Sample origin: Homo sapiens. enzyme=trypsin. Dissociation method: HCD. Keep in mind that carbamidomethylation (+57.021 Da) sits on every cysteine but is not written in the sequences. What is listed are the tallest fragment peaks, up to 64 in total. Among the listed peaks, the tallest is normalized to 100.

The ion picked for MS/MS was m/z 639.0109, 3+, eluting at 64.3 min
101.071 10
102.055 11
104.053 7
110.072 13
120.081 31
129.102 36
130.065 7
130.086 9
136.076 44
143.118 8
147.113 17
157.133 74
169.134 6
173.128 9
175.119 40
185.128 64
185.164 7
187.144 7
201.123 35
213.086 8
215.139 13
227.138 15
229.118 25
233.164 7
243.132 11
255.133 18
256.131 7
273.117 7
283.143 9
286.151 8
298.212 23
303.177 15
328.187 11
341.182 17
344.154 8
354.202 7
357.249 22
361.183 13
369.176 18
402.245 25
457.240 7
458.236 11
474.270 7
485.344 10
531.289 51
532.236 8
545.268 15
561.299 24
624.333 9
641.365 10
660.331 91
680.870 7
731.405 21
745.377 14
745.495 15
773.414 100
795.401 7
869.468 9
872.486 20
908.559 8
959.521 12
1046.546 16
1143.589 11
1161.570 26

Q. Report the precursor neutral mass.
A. (m/z − 1.00728) × 3 = 1914.011 Da.

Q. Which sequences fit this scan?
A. AILAGNTLDSSVLEEVQR
Estimated probability: 99%

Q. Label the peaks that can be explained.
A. y(6) = 773.41; y(5) = 660.33; a(2) = 157.13; b(2) = 185.13; y(4) = 531.29; y(1) = 175.12; int(LD-CO) = 201.12; y(10) = 1161.57; y(3) = 402.25; int(LD) = 229.12; b(3) = 298.21; y(7) = 872.49; y(9) = 1046.55; y(2) = 303.18; y(13)²⁺ = 745.38; int(TL) = 215.14; y(8) = 959.52; int(LE) = 243.13; Imm-E = 102.06; Imm-Q = 101.07; b(7) = 641.37; b(7)-NH3 = 624.33; b(9) = 869.47; int(AGNT) = 344.15; y(2)-NH3 = 286.15; int(GNT) = 273.12; int(TL-CO) = 187.14

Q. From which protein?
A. Golgi-associated RAB2 interactor protein 6 (GARIN6, Q8NEG0), residues 185 to 202.